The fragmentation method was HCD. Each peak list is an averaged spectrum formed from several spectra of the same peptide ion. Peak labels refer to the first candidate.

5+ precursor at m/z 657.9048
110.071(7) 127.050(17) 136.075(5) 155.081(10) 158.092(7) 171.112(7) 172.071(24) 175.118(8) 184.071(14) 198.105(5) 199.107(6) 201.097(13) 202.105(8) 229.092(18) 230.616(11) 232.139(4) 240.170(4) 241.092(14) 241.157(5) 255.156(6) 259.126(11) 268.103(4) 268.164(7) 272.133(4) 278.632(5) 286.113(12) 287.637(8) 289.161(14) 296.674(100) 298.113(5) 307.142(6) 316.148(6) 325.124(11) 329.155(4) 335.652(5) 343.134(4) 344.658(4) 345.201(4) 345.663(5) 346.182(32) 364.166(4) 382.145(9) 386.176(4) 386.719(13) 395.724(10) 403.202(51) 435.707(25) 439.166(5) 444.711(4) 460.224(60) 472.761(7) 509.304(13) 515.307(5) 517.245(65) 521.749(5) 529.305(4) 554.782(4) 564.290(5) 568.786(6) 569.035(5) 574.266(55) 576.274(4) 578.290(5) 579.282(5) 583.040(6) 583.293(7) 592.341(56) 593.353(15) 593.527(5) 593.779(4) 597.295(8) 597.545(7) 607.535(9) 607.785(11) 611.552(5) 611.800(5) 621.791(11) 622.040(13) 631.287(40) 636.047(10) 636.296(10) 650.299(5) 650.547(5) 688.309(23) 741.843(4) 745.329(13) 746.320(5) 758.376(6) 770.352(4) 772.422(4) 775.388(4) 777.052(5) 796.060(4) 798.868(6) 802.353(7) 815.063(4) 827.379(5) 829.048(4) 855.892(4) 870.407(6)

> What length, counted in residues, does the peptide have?
Its length is 36 residues.

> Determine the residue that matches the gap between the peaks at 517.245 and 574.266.
The step is 57.021; glycine (G) has residue mass 57.021 and matches it.

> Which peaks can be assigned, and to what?
y1 +R 175.118, y2 +G 232.139, y3 +G 289.161, y4 +G 346.182, y5 +G 403.202, y5++ 202.105, y6 +G 460.224, y6++ 230.616, y7 +G 517.245, y7++ 259.126, y8 +G 574.266, y8++ 287.637, y9 +G 631.287, y9++ 316.148, y10 +G 688.309, y10++ 344.658, y11 +G 745.329, y12 +G 802.353, b3 +[iTRAQ4plex]-RAH 509.304, b3++ 255.156, b4++ +T[Phospho] 345.663, b6++ +PT 444.711, b8++ +PG 521.749, b9++ +I 578.290, y1-NH3 158.092, y3-NH3 272.133, y5-NH3 386.176, b4-H3PO4 592.341, b4-H3PO4++ 296.674, b5-H3PO4++ 345.201, b6-H2O 870.407, b6-H3PO4++ 395.724, b6-H2O++ 435.707, b8-H3PO4++ 472.761, b9-H3PO4++ 529.305, PG internal 155.081, GI internal 171.112, GGG internal 172.071, PT internal 199.107, GGGG internal 229.092, PGI internal 268.164, immonium H 110.071, immonium Y 136.075, b4-H3PO4 iso1 593.353, y11 iso1 746.320

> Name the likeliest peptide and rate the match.
[iTRAQ4plex]-RAHT[Phospho]PTPGIYMGRPTHSGGGGGGGGGGGGGGGGGGR
P(correct): 98%